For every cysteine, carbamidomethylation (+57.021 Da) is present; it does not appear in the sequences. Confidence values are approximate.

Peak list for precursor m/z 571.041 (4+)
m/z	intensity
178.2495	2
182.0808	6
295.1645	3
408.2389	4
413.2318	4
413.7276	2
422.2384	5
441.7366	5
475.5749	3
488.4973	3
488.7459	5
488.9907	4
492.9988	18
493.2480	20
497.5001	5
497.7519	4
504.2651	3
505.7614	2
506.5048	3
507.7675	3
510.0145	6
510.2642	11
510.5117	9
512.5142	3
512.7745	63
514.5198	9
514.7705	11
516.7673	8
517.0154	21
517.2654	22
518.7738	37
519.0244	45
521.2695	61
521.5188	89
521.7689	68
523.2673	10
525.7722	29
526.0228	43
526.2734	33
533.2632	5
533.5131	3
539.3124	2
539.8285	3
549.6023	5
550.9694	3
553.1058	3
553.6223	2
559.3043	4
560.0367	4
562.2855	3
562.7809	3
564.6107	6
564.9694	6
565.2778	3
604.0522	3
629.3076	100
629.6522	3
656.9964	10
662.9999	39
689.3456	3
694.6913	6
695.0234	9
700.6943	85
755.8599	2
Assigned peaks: [(182.0808, "y1+"), (295.1645, "y2+"), (441.7366, "b9++"), (504.2651, "y9-NH3++"), (512.7745, "y9++"), (523.2673, "b10++"), (629.3076, "b12++"), (662.9999, "b19+++"), (700.6943, "b20+++")]
Ranking:
  GGNRGRGQVYPDGKKSNNTIY: 0.90
Chemical formula: C96H153N33O32; Calculated mass: 2280.1359 Da; Bonds covered: 5 of 20; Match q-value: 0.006; Protein: Cytochrome f (petA, P23577); Organism: Chlamydomonas reinhardtii; Neutral mass: 2280.135 Da; Stretches of unproven order: G1-V9, P11-D12, G13-T19

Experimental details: Organism of origin: Chlamydomonas reinhardtii. Recorded for this sample: run type: fraction series; strain: UTEX 90; material: whole-cell native extract; treatment: DSSO crosslinking (0.5 mM, 1 hour); extract: size exclusion chromatography fraction of native extract; fraction: SEC fraction 14. Digestion protease: chymotrypsin. Measured on Orbitrap Fusion Lumos (CID).